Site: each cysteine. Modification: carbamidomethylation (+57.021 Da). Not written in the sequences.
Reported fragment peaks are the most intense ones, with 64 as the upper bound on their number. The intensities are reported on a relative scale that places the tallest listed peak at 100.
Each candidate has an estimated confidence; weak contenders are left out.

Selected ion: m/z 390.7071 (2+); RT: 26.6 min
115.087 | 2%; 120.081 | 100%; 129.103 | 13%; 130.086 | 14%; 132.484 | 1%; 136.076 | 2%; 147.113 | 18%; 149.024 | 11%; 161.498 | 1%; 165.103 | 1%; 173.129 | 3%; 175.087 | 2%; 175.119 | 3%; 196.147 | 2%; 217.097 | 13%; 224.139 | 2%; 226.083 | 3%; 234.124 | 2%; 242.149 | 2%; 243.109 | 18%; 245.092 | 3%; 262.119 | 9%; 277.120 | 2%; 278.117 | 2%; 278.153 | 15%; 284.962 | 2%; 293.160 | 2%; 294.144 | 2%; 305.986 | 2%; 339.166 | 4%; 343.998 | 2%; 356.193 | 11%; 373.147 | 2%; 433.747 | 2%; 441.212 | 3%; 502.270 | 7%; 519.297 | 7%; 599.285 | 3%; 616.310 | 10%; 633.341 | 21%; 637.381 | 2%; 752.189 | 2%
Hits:
#1 FNQLMK	strong
Modified residues: none; Elemental formula: C35H57N9O9S; Precursor error: -0.4 ppm; Cleavages seen: 4 of 5
Identified fragments: {"120.081": "F immonium", "129.103": "y1-H2O", "130.086": "y1-NH3", "147.113": "y1", "234.124": "a2", "242.149": "int. QL", "243.109": "int. NQ", "245.092": "b2-NH3", "262.119": "b2", "278.153": "y2", "356.193": "int. NQL", "373.147": "b3-NH3", "502.270": "y4-NH3", "519.297": "y4", "616.310": "y5-NH3", "633.341": "y5"}

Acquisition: Species: Homo sapiens. The fragmentation method was HCD.